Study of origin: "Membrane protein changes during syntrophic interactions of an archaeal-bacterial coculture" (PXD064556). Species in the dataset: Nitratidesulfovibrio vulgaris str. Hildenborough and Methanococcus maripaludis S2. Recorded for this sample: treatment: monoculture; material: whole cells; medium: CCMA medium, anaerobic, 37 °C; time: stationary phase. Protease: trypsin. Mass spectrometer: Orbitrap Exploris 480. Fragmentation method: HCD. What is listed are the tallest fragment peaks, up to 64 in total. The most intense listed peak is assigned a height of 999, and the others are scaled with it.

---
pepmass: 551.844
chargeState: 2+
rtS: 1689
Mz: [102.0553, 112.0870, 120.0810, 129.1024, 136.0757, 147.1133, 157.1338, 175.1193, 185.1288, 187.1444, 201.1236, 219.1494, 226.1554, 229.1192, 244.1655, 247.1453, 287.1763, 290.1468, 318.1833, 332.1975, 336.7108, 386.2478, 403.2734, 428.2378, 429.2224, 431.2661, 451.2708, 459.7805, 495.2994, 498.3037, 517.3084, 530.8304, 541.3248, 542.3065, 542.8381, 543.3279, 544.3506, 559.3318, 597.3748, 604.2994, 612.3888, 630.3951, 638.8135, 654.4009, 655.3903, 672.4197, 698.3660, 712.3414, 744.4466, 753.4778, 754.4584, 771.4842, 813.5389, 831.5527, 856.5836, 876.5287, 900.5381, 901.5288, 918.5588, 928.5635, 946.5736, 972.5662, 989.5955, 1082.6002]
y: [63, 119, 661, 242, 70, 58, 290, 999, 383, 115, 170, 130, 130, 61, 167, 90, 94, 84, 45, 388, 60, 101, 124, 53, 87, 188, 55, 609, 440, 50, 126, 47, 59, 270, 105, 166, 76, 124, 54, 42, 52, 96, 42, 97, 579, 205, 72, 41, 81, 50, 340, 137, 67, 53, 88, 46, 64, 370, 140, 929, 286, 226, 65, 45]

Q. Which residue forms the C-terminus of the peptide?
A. R, that is, arginine.

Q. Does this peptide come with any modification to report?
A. The answer is no.

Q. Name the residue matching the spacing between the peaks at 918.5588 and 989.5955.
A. Spacing 71.0367 -> alanine (A), residue mass 71.0371.

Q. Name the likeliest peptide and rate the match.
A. LAFVILRDR (99%)

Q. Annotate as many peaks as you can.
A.
  112.0870 imm. R-NH3
  120.0810 imm. F
  157.1338 a2
  175.1193 y1
  185.1288 b2
  219.1494 internal FV-CO
  247.1453 internal FV
  290.1468 y2
  318.1833 internal AFV
  332.1975 b3
  336.7108 y5^2
  386.2478 y6^2
  403.2734 a4
  428.2378 y3-H2O
  429.2224 y3-NH3
  431.2661 b4
  451.2708 y7-NH3^2
  459.7805 y7^2
  495.2994 y8^2
  498.3037 internal ILRD
  541.3248 y4-H2O
  542.3065 y4-NH3
  542.8381 precursor-H2O^2
  543.3279 precursor-NH3^2
  544.3506 b5
  559.3318 y4
  654.4009 y5-H2O
  655.3903 y5-NH3
  672.4197 y5
  753.4778 y6-H2O
  754.4584 y6-NH3
  771.4842 y6
  813.5389 b7
  900.5381 y7-H2O
  901.5288 y7-NH3
  918.5588 y7
  928.5635 b8
  972.5662 y8-NH3
  989.5955 y8

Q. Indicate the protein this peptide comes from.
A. Aspartate--tRNA(Asp/Asn) ligase (aspS, Q6LWU0, Methanococcus maripaludis), residues 40 to 48.

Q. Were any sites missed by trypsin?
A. 1 missed: after R7.